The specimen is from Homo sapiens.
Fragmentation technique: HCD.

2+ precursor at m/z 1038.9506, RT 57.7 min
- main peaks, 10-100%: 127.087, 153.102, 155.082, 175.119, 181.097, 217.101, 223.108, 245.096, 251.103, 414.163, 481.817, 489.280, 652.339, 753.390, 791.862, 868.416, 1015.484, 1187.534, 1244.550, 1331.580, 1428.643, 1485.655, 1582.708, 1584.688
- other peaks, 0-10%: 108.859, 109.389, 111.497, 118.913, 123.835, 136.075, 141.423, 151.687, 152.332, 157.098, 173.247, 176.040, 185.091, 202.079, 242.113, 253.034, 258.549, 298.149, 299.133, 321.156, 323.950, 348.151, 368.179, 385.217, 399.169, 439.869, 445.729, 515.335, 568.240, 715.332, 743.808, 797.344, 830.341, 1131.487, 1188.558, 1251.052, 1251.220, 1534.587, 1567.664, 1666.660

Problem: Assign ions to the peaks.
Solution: 175.12: y1+ | 489.28: y4+ | 652.34: y5+ | 753.39: y6+ | 868.42: y7+ | 1015.48: y8+ | 1187.53: y10+ | 1244.55: y11+ | 1331.58: y12+ | 1428.64: y13+ | 1485.66: y14+ | 1582.71: y15+ | 791.86: y15++ | 251.10: b2+ | 348.15: b3+ | 385.22: y3-NH3+ | 223.11: a2+ | 127.09: int PG-CO | 155.08: int PG | 157.10: int PS-CO | 185.09: int PS | 217.10: int PM[Oxidation]-CO | 242.11: int GPS | 245.10: int PM[Oxidation] | 299.13: int GPSG | 399.17: int PM[Oxidation]PG | 414.16: int PSGGD | 136.08: Imm-Y

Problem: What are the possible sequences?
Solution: SYPM[Oxidation]PGPSGGDFDTYSNIR [very high]

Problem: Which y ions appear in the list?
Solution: y1, y4, y5, y6, y7, y8, y10, y11, y12, y13, y14 and y15.

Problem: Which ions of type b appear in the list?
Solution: b2 and b3.

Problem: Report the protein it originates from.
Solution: Mucin-5B (MUC5B, Q9HC84), residues 2327 to 2345.